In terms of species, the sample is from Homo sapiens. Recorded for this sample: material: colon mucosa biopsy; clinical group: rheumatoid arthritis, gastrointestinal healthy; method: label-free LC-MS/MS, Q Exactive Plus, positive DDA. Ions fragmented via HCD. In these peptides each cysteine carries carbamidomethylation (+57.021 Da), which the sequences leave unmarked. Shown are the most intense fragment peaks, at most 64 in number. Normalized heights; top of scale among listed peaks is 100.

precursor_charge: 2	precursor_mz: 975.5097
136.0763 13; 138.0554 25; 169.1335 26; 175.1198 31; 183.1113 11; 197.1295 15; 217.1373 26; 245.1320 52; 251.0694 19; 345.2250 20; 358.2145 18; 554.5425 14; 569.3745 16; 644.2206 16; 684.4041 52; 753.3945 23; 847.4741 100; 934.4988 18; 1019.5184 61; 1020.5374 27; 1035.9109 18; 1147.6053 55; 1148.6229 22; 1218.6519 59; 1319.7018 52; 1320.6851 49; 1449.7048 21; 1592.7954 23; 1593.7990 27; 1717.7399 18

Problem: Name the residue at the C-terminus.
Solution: Arginine (R)

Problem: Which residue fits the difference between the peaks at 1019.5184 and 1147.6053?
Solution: The gap comes to 128.0869. The residue that fits is lysine (K), residue mass 128.0950.

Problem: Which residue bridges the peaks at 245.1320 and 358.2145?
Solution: A residue mass of 113.0841, that of leucine or isoleucine (L/I), matches the observed gap of 113.0825.

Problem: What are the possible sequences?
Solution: IMLSGETAKGDYPLEAVR 99%

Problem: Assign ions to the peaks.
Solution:
m/z 136.08: imm(Y)
m/z 175.12: y1
m/z 217.14: a2
m/z 245.13: b2
m/z 345.23: y3
m/z 358.21: b3
m/z 684.40: y6
m/z 753.39: y14++
m/z 847.47: y7
m/z 1019.52: y9
m/z 1147.61: y10
m/z 1218.65: y11
m/z 1319.70: y12
m/z 1592.80: y15
m/z 1593.80: y15 13C

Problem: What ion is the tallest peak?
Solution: That peak, m/z 847.4741, is y7: the last 7 residues (YPLEAVR), charge 1+.

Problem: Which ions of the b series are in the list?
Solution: b2 and b3.

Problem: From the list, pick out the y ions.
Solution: y1, y3, y6, y7, y9, y10, y11, y12, y14 and y15.

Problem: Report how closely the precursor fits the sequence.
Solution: The expected m/z is 975.5037, making the error +6.2 ppm.